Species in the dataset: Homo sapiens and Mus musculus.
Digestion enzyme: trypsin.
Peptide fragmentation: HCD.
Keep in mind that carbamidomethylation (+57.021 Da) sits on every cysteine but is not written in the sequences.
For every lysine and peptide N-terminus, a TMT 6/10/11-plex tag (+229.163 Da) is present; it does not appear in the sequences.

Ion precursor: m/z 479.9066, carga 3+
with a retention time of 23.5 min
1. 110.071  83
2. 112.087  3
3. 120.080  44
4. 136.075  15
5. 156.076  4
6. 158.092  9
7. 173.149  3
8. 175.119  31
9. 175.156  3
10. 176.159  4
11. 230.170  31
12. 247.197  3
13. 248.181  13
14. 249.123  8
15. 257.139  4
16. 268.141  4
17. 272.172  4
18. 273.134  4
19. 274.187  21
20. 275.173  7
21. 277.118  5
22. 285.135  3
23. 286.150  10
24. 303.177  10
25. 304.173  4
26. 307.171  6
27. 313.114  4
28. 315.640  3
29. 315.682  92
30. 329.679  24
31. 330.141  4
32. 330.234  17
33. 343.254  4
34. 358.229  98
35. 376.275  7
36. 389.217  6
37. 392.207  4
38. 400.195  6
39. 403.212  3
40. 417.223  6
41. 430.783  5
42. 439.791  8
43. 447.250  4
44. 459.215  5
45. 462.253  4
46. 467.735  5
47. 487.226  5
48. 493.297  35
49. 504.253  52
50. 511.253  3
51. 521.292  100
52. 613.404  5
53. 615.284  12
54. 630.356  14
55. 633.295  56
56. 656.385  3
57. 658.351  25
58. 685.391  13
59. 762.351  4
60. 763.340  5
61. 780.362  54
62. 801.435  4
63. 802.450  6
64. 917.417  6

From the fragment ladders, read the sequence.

At charge 3+, a precursor m/z of 479.9066 gives a neutral mass of 1436.698 Da.

y series, reading in from the C-terminus, initial value water plus a proton (19.018):
y1 175.119: +156.101 = R
y2 303.177: +128.058 = Q
y3 417.223: +114.046 = N
y4 504.253: +87.030 = S
y5 633.295: +129.042 = E
y6 780.362: +147.067 = F
y7 917.417: +137.055 = H
Gap from the last y ion to MH+: 520.29 = a gap consistent with Q + Y, after taking off the terminal +229.16

Take a proton (1.007) as the start and read the b series from the N-terminus:
b1 358.229: +357.222 = Q with the terminal +229.16
b2 521.292: +163.063 = Y
b3 658.351: +137.059 = H

Sequence matched: QYHFESNQR (theoretical mass 1436.700 Da).

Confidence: near certain, 99%
Peak identities: 521.29 [b2]; 358.23 [b1]; 110.07 [imm. H]; 633.30 [y5]; 780.36 [y6]; 504.25 [y4]; 120.08 [imm. F]; 493.30 [a2]; 230.17 [tag ion]; 175.12 [y1]; 658.35 [b3]; 329.68 [b3++]; 330.23 [a1]; 136.08 [imm. Y]; 630.36 [a3]; 615.28 [y5-H2O]; 303.18 [y2]; 286.15 [y2-NH3]; 158.09 [y1-NH3]; 249.12 [internal FE-CO]; 917.42 [y7]; 417.22 [y3]; 400.20 [y3-NH3]; 467.74 [b5++]; 763.34 [y6-NH3]; 277.12 [internal FE]; 459.22 [y7++]; 487.23 [y4-NH3]; 257.14 [internal HF-CO]; 762.35 [y6-H2O]; 330.14 [internal SNQ]; 403.21 [b4++]; 285.14 [internal HF]; 112.09 [imm. R-NH3]; 511.25 [b6++]